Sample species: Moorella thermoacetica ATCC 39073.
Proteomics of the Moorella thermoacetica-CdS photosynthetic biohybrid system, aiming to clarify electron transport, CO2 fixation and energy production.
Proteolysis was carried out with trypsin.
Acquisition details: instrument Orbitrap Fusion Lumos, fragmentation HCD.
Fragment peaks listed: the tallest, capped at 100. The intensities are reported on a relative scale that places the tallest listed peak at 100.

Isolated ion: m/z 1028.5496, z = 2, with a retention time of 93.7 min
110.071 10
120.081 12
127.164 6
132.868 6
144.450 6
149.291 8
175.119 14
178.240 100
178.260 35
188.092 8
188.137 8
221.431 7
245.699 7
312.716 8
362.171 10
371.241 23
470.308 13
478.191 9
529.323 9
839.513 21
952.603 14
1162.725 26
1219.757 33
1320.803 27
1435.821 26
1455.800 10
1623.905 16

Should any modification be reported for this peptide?
No.

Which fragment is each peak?
120.08 (imm(F)); 175.12 (y(1)+); 362.17 (b(3)+); 371.24 (y(3)+); 470.31 (y(4)+); 839.51 (y(8)+); 952.60 (y(9)+); 1162.73 (y(11)+); 1219.76 (y(12)+); 1320.80 (y(13)+); 1435.82 (y(14)+); 1623.91 (y(16)+)

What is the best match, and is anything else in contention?
FVDAGMDTGPIIAQAVVPVR (confidence 0.99)

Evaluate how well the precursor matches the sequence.
Calculated m/z: 1028.5484; error: +1.1 ppm.

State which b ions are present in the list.
b3.